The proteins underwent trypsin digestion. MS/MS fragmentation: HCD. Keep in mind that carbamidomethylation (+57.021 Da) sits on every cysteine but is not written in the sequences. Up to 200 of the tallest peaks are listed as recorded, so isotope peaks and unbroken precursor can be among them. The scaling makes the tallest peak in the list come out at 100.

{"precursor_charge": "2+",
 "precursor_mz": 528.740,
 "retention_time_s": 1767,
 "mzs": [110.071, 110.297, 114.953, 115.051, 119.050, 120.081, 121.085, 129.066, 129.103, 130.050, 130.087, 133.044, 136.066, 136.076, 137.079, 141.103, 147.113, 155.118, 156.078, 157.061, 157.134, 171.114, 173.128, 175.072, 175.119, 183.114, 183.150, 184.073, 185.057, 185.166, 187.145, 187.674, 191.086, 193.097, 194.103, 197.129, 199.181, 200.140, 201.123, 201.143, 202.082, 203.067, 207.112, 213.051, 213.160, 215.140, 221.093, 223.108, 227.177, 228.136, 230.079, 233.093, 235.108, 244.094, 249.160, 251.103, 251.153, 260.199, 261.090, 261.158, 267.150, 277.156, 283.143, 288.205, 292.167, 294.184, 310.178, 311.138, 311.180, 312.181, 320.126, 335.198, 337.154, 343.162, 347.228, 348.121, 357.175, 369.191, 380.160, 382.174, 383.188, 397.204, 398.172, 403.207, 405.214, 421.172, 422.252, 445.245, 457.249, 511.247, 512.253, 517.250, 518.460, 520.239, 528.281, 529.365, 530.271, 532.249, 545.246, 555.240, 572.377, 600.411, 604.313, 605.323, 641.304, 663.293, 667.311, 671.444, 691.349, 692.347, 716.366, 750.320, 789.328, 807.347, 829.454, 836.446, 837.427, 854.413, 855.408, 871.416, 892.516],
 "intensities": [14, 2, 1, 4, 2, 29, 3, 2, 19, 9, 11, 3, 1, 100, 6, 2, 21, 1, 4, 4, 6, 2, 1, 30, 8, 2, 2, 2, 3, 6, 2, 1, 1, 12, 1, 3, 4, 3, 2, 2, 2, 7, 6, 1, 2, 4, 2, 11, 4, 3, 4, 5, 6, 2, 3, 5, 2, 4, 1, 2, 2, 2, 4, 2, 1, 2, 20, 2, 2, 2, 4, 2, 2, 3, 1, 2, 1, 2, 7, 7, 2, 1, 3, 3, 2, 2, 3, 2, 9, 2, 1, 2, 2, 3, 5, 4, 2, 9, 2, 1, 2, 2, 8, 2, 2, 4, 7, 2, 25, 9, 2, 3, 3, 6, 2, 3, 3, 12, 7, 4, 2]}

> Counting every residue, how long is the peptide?
Length: 8 residues.

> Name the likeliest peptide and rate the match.
DSYSFFYK (99%)

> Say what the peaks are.
* 136.076 = imm(Y)
* 175.072 = a2
* 120.081 = imm(F)
* 691.349 = y5
* 147.113 = y1
* 310.178 = y2
* 129.103 = y1-H2O
* 854.413 = y6
* 223.108 = int SY-CO
* 130.087 = y1-NH3
* 692.347 = y5 isotope
* 457.249 = y3
* 604.313 = y4
* 380.160 = int YSF-H2O
* 203.067 = b2
* 235.108 = int SF
* 137.079 = imm(Y) isotope
* 207.112 = int SF-CO
* 251.103 = int SY
* 233.093 = int SY-H2O
* 185.057 = b2-H2O
* 398.172 = int YSF
* 121.085 = imm(F) isotope
* 348.121 = b3-H2O
* 311.180 = y2 isotope
* 545.246 = int YSFF
* 292.167 = y2-H2O
Another precursor seems to contribute: KFEDFLGSMENNR, charge 3, m/z 529.58; its peaks: y1 175.119, y3 403.207, b3 405.214, y4 532.249, y5 663.293, b5 667.311, y6 750.320, y7 807.347